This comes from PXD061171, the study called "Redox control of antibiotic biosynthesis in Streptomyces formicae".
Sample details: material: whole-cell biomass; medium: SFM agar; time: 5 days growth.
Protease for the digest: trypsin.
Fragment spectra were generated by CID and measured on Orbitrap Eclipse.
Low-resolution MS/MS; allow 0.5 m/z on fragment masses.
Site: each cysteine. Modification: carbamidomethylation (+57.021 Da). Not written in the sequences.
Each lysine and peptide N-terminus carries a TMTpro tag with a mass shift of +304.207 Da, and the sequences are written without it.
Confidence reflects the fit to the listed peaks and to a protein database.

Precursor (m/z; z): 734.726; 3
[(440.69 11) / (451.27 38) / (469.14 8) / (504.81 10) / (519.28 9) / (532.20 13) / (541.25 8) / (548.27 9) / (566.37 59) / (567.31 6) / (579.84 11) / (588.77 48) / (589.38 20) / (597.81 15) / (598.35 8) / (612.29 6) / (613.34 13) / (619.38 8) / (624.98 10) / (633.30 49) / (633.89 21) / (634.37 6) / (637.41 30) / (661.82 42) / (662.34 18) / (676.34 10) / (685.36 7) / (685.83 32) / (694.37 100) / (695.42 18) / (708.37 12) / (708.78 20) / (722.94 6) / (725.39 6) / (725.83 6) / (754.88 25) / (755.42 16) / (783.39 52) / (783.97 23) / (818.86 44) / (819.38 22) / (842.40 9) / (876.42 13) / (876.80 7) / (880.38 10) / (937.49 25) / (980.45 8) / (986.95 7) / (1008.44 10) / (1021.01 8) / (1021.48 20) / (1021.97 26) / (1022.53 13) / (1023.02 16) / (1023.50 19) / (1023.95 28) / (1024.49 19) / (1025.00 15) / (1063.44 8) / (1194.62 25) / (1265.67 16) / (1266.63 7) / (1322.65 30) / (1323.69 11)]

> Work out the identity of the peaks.
440.69 (y5++); 451.27 (y1); 504.81 (y7++); 532.20 (b2 or b7-H2O++); 541.25 (b7++); 566.37 (y2); 567.31 (y2 13C); 588.77 (b8-H2O++); 597.81 (b8++); 612.29 (y9++); 619.38 (y3-H2O); 633.30 (b9++ or a3); 637.41 (y3); 661.82 (b10++); 676.34 (y4-H2O or y10-H2O++); 685.83 (y10++); 694.37 (y4); 695.42 (y4 13C); 754.88 (b11++); 783.39 (b12++); 818.86 (b13++); 876.42 (b14++); 880.38 (y5); 937.49 (y6); 980.45 (b6); 1008.44 (y7); 1063.44 (b7-H2O); 1194.62 (b8); 1265.67 (b9); 1266.63 (b9 13C); 1322.65 (b10); 1323.69 (b10 13C)

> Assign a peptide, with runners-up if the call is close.
LNEGDFTIAGWGADK (confident, 99%)

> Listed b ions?
b6, b7, b8, b9, b10, b11, b12, b13 and b14.

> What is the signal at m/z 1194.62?
m/z 1194.62 is b8: the first 8 residues (LNEGDFTI), charge 1+.